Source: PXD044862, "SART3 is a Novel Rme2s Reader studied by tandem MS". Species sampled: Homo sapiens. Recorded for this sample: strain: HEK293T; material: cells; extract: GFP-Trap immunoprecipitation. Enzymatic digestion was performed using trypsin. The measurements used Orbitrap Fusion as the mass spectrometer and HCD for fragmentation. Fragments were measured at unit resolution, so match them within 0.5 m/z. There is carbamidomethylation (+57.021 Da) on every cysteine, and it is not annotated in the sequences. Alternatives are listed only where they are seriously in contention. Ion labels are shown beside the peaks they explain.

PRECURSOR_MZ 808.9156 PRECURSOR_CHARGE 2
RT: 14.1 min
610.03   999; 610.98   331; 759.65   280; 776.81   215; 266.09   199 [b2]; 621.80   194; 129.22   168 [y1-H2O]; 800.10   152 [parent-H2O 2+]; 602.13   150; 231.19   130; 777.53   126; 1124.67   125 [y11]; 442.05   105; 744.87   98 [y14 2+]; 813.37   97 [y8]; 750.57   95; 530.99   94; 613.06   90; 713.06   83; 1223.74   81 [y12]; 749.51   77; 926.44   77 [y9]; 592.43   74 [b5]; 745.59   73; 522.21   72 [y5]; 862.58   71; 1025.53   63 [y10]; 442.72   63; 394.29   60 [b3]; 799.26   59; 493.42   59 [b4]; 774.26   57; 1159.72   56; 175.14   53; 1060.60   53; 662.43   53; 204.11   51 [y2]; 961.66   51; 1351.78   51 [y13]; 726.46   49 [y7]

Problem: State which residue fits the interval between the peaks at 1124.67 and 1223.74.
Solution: The two peaks differ by 99.07; this matches valine (V), residue mass 99.07.

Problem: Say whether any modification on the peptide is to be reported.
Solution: Yes, the peptide has oxidation on M10.

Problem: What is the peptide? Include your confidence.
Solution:
- KHQVVVISGM(ox)TGCGK 0.99

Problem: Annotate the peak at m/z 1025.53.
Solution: The identity of the m/z 1025.53 peak is y10: the last 10 residues (VISGMTGCGK), charge 1+.